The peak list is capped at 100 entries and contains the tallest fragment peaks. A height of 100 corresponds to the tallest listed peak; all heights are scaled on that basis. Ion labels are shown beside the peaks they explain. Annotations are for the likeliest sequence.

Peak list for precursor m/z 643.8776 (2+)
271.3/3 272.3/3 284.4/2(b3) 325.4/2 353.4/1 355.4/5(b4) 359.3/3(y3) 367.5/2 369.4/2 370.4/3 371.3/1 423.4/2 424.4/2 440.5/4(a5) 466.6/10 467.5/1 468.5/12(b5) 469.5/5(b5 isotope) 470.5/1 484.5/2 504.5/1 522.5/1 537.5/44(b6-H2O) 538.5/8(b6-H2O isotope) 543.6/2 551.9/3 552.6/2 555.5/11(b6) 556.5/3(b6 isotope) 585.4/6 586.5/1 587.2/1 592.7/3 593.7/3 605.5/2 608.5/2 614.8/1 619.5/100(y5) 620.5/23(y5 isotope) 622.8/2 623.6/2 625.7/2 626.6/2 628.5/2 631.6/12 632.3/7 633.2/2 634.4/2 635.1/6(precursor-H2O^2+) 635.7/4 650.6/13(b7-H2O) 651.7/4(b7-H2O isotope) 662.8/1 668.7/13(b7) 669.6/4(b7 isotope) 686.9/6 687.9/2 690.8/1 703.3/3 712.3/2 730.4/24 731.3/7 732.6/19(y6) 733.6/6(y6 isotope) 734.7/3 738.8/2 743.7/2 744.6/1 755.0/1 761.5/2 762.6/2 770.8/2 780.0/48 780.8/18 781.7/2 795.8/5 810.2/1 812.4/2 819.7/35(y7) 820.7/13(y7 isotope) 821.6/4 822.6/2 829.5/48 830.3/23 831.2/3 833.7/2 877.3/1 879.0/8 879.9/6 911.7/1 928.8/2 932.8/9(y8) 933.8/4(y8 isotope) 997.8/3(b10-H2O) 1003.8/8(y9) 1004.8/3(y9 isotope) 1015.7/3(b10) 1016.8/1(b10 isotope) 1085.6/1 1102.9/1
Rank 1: ALVALSIPYSPR 99%
Formula: C60H99N15O16; Intensity explained: 52%; Cleavages seen: 7 of 11; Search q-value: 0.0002; Taxon: Selaginella moellendorffii; Residues the ladder does not order: A1-V3, P8-Y9, P11-R12

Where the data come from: The sample derives from Selaginella moellendorffii. Proteolytic enzyme: trypsin. Instrument | Orbitrap Fusion Lumos. Low-resolution MS/MS; allow 0.5 m/z on fragment masses.